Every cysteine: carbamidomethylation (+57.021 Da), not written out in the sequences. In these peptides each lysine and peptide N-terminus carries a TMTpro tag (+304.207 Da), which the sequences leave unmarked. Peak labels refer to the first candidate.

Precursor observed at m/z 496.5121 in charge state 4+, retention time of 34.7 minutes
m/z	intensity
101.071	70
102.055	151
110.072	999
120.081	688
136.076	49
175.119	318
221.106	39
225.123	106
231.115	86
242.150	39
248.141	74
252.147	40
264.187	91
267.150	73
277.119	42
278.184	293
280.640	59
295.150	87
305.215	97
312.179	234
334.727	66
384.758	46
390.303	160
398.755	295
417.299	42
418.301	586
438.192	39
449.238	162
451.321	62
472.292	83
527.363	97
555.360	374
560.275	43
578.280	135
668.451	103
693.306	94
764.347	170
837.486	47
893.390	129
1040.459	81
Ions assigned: 175.119 y1, 312.179 y2, 449.238 y3, 225.123 y3++, 578.280 y4, 693.306 y5, 764.347 y6, 893.390 y7, 1040.459 y8, 418.301 b1, 555.360 b2, 278.184 b2++, 668.451 b3, 334.727 b3++, 398.755 b4++, 472.292 b5++, 295.150 y2-NH3, 560.275 y4-H2O, 280.640 y4-H2O++, 438.192 y7-H2O++, 390.303 a1, 527.363 a2, 242.150 int. IQ, 277.119 int. FE, 101.071 Q immonium, 102.055 E immonium, 110.072 H immonium, 120.081 F immonium, 305.215 whole tag
Candidates: {"LHIQFFEADEHHR": 0.99}
Modified residues: only the fixed ones; Theoretical neutral mass: 1982.0083 Da; From protein: Protein phosphatase 1 regulatory subunit 21 (Ppp1r21, Q3TDD9); Protein positions: 122-134

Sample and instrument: The sample was obtained from Mus musculus. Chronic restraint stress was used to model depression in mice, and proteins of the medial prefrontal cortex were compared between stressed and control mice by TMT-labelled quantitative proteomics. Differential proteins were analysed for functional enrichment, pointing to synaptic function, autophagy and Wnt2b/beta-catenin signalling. The sample: material: medial prefrontal cortex. Protein cleavage by trypsin. The instrument was Orbitrap Fusion Lumos.